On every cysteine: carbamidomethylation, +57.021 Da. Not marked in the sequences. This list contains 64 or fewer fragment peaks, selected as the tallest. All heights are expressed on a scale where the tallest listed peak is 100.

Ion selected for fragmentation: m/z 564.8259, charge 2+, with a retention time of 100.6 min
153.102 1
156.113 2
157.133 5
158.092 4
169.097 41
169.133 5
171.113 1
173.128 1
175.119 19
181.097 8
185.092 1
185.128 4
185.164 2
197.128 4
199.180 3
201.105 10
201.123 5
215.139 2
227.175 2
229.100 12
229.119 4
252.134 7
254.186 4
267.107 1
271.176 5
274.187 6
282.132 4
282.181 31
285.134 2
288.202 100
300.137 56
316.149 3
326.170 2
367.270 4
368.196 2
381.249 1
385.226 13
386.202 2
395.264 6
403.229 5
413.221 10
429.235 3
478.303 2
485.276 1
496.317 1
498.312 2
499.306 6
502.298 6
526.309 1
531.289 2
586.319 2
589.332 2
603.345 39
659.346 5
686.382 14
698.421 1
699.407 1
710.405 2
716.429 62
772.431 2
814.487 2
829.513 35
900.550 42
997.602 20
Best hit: MPAIITVDLR (confidence 99%)
Modified residues: none | Monoisotopic mass: 1127.6373 Da | Precursor error: -0.0 ppm | Share of listed intensity explained: 87% | Bonds covered: 9 of 9 | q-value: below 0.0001 | Taxon: Ruegeria pomeroyi | Observed mass: 1127.637 Da | Stretches of unproven order: none
Matched peaks:
157.133 internal AI-CO
158.092 y1-NH3+
169.097 internal PA
173.128 internal TV-CO
175.119 y1+
185.128 internal AI
197.128 internal IT-H2O
199.180 internal II-CO
201.105 a2+
201.123 internal TV
215.139 internal IT
227.175 internal II
229.100 b2+
229.119 internal DL
271.176 y2-NH3+
282.181 internal PAI
288.202 y2+
300.137 b3+
316.149 internal TVD
385.226 a4+
386.202 y3-NH3+
395.264 internal PAII
403.229 y3+
413.221 b4+
429.235 internal ITVD
485.276 y4-NH3+
498.312 a5+
499.306 y9++
502.298 y4+
526.309 b5+
586.319 y5-NH3+
603.345 y5+
698.421 y6-H2O+
699.407 y6-NH3+
716.429 y6+
829.513 y7+
900.550 y8+
997.602 y9+

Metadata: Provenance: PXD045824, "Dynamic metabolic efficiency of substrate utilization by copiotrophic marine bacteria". Species listed for the study: Alteromonas macleodii and Ruegeria pomeroyi DSS-3. Sample conditions: strain: DSS-3; material: cells; medium: glucose + acetate. Protease used: trypsin. Instrument of acquisition: Orbitrap Fusion.